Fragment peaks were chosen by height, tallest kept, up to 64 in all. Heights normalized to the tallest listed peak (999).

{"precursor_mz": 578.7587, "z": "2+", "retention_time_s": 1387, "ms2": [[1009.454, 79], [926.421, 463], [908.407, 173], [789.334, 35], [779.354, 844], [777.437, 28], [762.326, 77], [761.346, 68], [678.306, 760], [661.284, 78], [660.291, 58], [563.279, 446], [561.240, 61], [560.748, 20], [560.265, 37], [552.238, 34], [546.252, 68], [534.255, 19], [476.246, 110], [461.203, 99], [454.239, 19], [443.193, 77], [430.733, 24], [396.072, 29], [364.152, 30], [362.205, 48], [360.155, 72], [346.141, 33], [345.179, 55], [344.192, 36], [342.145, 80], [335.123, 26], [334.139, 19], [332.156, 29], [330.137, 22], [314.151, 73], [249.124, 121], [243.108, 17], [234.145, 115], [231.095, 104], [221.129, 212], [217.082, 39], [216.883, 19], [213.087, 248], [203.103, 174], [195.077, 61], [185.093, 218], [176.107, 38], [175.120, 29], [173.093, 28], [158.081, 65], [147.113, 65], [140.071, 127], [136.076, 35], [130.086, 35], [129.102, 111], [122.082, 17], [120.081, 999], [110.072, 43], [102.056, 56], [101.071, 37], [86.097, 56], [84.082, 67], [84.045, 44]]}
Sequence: ETFTDSNQSK, secure
PTMs: none; Theoretical neutral mass: 1155.5044 Da; Precursor mass error: -1.3 ppm; Intensity explained: 82%; Bonds covered: 8 of 9; Measured neutral mass: 1155.503 Da
Fragment ions:
immonium E-H2O: 84.05
immonium K-NH3: 84.08
immonium Q: 101.07
a1: 102.06
immonium F: 120.08
y1-H2O: 129.10
y1-NH3: 130.09
y1: 147.11
a2: 203.10
b2-H2O: 213.09
internal TD: 217.08
internal TF-CO: 221.13
b2: 231.10
y2: 234.15
internal NQ: 243.11
internal TF: 249.12
y3-H2O: 344.19
y3-NH3: 345.18
internal FTD-H2O: 346.14
b3-H2O: 360.16
y3: 362.21
internal FTD: 364.15
b4-H2O: 461.20
y4: 476.25
y5-NH3: 546.25
y5: 563.28
y6-H2O: 660.29
y6-NH3: 661.28
y6: 678.31
y7-H2O: 761.35
y7-NH3: 762.33
y7: 779.35
y8-H2O: 908.41
y8: 926.42
y9-H2O: 1009.45

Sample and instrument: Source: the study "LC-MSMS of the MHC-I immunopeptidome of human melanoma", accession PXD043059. Sample: Homo sapiens. Experimental condition: extract: MHC class I immunoprecipitated peptides. No digest: the peptides were measured without adding a protease. The mass spectrometer used for acquisition was orbitrap.